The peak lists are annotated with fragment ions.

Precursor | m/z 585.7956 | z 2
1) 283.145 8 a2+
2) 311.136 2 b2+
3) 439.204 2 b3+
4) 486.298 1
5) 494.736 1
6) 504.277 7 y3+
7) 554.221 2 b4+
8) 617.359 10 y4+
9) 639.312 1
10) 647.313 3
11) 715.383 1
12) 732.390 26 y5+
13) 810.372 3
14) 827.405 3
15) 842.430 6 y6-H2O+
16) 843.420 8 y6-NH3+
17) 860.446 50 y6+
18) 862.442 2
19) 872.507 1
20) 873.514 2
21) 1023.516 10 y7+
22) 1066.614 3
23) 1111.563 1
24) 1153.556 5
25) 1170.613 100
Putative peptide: FYQDLK[+86.0368]DR
Estimated confidence: 90%
Residues the ladder does not order: K6-R8

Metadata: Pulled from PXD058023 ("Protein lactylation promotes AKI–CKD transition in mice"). The analysed material came from Mus musculus. Recorded for this sample: material: kidney. The sample was digested using trypsin. Spectrometer: timsTOF Pro. The software merged each recognised isotope cluster into one peak at charge 1.